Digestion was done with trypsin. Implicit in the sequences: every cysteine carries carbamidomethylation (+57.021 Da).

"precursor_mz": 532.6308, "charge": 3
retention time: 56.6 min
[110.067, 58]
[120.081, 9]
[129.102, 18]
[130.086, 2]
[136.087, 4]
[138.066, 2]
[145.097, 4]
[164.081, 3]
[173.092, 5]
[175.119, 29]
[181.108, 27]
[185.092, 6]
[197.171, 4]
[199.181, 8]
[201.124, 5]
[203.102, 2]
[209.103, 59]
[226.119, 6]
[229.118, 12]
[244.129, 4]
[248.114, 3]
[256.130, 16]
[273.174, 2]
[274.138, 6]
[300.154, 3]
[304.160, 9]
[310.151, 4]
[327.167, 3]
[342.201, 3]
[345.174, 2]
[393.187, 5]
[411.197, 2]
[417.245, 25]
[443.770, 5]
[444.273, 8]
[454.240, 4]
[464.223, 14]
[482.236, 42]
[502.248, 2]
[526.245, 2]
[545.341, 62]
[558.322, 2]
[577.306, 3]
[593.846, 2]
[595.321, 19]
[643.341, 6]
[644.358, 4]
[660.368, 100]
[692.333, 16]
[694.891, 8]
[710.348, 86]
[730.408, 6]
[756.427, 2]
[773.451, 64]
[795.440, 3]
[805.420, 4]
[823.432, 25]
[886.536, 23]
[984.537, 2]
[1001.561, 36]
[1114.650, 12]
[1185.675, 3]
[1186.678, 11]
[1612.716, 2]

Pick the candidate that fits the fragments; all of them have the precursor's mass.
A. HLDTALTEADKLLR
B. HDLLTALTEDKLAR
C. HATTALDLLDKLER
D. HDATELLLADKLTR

C, namely HATTALDLLDKLER.

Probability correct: 99%
Matched peaks:
- 145.097: int AT-CO
- 173.092: int AT
- 175.119: y1
- 181.108: a2
- 185.092: int TT-H2O
- 201.124: int LD-CO
- 203.102: int TT
- 209.103: b2
- 229.118: int LD
- 244.129: int DK
- 256.130: int ATT-H2O
- 273.174: y4++
- 274.138: int ATT
- 300.154: int ALD
- 304.160: y2
- 310.151: b3
- 342.201: int LDL
- 345.174: int ATTA
- 393.187: b4-H2O
- 411.197: b4
- 417.245: y3
- 443.770: y7++
- 454.240: a5
- 464.223: b5-H2O
- 482.236: b5
- 545.341: y4
- 577.306: b6-H2O
- 595.321: b6
- 643.341: y5-NH3
- 660.368: y5
- 692.333: b7-H2O
- 710.348: b7
- 756.427: y6-NH3
- 773.451: y6
- 795.440: a8
- 805.420: b8-H2O
- 823.432: b8
- 886.536: y7
- 984.537: y8-NH3
- 1001.561: y8
- 1114.650: y9
- 1185.675: y10